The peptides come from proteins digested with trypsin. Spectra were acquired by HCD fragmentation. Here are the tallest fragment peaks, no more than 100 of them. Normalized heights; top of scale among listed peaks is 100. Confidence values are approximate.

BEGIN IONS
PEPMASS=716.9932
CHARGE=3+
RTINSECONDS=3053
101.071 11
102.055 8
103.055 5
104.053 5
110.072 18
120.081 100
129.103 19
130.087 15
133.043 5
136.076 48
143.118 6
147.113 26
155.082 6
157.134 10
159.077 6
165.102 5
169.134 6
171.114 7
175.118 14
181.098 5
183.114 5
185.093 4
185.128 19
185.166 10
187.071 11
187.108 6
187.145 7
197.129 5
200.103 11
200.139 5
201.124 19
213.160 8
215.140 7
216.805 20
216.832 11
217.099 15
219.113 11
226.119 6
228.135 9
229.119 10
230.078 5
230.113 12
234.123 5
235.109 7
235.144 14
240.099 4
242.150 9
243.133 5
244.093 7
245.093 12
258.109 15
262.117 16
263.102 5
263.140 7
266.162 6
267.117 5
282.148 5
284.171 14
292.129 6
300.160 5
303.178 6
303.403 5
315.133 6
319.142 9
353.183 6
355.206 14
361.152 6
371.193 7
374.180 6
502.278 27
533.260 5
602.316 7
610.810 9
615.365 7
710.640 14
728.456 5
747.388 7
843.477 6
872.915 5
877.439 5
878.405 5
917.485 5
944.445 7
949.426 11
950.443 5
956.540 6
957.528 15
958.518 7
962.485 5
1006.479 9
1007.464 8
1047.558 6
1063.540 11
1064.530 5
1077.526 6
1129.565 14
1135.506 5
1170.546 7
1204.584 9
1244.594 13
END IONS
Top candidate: FNGSGGGEAQDGDGGDLIFAHK
Assignment confidence: 0.99
Monoisotopic mass: 2147.9508 Da
Bonds covered: 12 of 21
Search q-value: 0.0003
Fragment annotation:
120.081,imm(F)
502.278,y4
147.113,y1
129.103,y1-H2O
110.072,imm(H)
262.117,b2
957.528,y9
130.087,y1-NH3
258.109,internal GEA
284.171,y2
355.206,y3
1129.565,y11
1244.594,y12
245.093,b2-NH3
101.071,imm(Q)
319.142,b3
102.055,imm(E)
244.093,internal GGE
615.365,y5
944.445,y20++
315.133,internal AQD
266.162,y2-H2O
843.477,y7
728.456,y6
243.133,y4-NH3++
234.123,a2
230.078,internal GDG
240.099,internal GEA-H2O